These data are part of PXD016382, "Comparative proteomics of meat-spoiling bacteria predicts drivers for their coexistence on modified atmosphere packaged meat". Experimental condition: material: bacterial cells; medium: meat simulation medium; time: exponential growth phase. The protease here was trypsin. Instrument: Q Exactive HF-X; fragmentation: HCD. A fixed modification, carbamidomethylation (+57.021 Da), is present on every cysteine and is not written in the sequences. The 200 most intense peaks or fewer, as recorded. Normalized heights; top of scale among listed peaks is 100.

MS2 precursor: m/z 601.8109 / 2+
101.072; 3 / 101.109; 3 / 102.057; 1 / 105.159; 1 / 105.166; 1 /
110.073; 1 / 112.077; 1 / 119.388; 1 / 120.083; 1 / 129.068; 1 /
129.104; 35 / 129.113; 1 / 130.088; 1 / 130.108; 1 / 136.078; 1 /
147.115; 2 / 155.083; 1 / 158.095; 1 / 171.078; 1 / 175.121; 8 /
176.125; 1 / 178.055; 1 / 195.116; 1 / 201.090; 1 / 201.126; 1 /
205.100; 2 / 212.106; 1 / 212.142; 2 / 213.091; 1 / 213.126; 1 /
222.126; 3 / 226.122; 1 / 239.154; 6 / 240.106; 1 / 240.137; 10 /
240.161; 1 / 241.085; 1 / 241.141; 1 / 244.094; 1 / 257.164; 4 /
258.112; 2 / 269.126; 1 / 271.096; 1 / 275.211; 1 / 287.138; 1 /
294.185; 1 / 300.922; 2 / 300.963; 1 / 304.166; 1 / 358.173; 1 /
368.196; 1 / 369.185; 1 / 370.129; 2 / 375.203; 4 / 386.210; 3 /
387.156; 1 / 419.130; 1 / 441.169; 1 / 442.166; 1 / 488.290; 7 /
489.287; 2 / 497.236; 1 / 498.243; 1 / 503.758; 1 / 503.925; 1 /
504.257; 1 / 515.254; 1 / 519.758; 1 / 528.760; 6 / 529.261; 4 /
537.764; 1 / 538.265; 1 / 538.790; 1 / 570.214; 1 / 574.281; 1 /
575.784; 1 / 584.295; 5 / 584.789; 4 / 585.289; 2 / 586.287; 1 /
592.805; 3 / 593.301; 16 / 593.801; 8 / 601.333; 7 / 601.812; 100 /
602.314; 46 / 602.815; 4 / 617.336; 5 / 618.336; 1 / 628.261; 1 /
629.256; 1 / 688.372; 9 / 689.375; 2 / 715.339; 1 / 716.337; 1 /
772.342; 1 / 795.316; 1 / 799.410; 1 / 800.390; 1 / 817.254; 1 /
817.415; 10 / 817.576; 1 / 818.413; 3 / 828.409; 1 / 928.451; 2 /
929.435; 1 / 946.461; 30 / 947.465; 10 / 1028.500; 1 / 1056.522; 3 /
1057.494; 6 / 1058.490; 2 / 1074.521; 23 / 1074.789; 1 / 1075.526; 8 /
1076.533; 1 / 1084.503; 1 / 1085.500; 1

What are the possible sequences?
1. KQEEAELAER - 99%

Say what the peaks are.
- 101.072: immonium Q
- 101.109: a1
- 102.057: immonium E
- 158.095: y1-NH3
- 175.121: y1
- 176.125: y1 13C
- 201.090: int EA
- 239.154: b2-H2O
- 240.137: b2-NH3
- 241.141: b2-NH3 13C
- 257.164: b2
- 258.112: int QE
- 287.138: y2-NH3
- 304.166: y2
- 358.173: b6++
- 368.196: b3-H2O
- 369.185: b3-NH3
- 375.203: y3
- 386.210: b3
- 387.156: int QEE
- 488.290: y4
- 515.254: b4
- 528.760: y9-H2O++
- 529.261: y9-H2O++ 13C
- 537.764: y9++
- 538.265: y9++ 13C
- 592.805: precursor-H2O++
- 593.301: precursor-NH3++
- 593.801: precursor-NH3++ 13C
- 601.812: precursor++
- 602.314: precursor++ 13C
- 602.815: precursor++ 13C2
- 617.336: y5
- 618.336: y5 13C
- 688.372: y6
- 689.375: y6 13C
- 715.339: b6
- 716.337: b6 13C
- 799.410: y7-H2O
- 800.390: y7-NH3
- 817.415: y7
- 818.413: y7 13C
- 928.451: y8-H2O
- 929.435: y8-NH3
- 946.461: y8
- 947.465: y8 13C
- 1028.500: b9
- 1057.494: y9-NH3
- 1058.490: y9-NH3 13C
- 1074.521: y9
- 1075.526: y9 13C
- 1076.533: y9 13C2

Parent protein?
ATP-dependent zinc metalloprotease FtsH (ftsH, A0A4R9CGJ7, Carnobacterium divergens), residues 667 to 676.

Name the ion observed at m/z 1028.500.
The peak at m/z 1028.500 comes from b9, that is, the first 9 residues (KQEEAELAE), charge 1+.